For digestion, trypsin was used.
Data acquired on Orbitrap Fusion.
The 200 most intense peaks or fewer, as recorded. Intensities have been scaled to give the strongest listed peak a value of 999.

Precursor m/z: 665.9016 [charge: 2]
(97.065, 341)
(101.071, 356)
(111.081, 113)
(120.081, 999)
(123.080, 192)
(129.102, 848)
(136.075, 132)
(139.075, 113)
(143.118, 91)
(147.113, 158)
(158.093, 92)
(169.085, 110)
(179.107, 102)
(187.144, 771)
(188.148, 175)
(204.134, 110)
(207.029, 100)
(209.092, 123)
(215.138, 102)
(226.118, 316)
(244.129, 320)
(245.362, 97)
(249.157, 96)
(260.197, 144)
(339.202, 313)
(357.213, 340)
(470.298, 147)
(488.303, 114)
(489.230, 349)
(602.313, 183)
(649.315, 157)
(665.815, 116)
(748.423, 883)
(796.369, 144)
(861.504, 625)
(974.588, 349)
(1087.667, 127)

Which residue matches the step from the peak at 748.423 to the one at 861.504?
Between the peaks lies a gap of 113.081, matching leucine or isoleucine (L/I), for which the residue mass is 113.084.

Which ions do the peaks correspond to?
- 147.113: y1
- 260.197: y2
- 488.303: y4
- 748.423: y6
- 861.504: y7
- 974.588: y8
- 1087.667: y9
- 244.129: b2
- 357.213: b3
- 470.298: b4
- 129.102: y1-H2O
- 226.118: b2-H2O
- 339.202: b3-H2O
- 489.230: internal PYLD
- 136.075: immonium Y

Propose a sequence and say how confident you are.
DKLILPYLDLK - 0.99